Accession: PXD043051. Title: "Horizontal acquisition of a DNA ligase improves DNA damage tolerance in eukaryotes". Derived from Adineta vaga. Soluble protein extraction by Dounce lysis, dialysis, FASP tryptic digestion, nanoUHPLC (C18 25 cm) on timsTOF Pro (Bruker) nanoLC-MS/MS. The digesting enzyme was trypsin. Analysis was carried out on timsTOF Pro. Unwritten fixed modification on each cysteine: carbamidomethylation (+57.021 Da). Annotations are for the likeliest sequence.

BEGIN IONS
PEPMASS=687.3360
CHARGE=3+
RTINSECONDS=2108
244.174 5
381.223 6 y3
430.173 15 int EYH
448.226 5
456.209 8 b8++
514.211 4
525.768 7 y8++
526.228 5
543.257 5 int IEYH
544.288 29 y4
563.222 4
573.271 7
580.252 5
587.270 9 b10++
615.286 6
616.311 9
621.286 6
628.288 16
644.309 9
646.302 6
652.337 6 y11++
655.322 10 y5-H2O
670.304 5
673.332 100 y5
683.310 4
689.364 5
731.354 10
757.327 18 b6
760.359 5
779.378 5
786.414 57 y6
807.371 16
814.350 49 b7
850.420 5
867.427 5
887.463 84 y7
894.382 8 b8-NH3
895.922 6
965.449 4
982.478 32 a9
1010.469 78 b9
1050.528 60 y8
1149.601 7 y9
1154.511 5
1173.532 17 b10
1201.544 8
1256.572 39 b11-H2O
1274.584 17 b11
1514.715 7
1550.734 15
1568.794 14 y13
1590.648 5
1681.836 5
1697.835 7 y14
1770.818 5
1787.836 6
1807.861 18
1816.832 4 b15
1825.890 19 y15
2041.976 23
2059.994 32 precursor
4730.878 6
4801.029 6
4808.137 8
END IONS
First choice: SFQEHQGPVYTIEYHPK (confident)
Mass error: +3.0 ppm; Bond coverage: 13 of 16; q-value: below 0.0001; Observed mass: 2058.986 Da; Order taken from the database: S1-F2, H5-Q6, P16-K17